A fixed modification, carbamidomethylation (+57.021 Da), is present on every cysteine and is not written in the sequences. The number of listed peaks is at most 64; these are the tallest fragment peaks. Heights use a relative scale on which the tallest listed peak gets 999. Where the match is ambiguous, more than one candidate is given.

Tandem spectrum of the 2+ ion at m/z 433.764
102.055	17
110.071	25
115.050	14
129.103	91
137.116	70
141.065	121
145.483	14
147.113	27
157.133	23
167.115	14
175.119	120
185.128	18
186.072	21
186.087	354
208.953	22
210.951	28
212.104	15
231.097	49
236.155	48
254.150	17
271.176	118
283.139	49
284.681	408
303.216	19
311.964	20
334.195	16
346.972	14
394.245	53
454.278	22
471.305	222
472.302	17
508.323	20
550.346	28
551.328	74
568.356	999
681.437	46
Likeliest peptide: GGALPPAKR
Confidence: 99%
Bonds covered: 6 of 8; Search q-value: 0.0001; Protein's organism: Homo sapiens; Precursor neutral mass: 865.513 Da
Matched peaks:
- b2, 115.050
- internal AL-CO, 157.133
- y1, 175.119
- internal AL, 185.128
- b3, 186.087
- y4^2+, 236.155
- y5^2+, 284.681
- y2, 303.216
- internal PPAK, 394.245
- y4-NH3, 454.278
- y4, 471.305
- y5-NH3, 551.328
- y5, 568.356
- y6, 681.437

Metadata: The sample under study is from Homo sapiens. Experimental condition: strain: HEK293T; material: nuclear extract pull-down; extract: mononucleosome pull-down, in-gel digest; bait: H2AK119ub1 mononucleosome and unmodified H2A mononucleosome mixed. Proteolytic enzyme: trypsin. Instrument and fragmentation method: Q Exactive, HCD.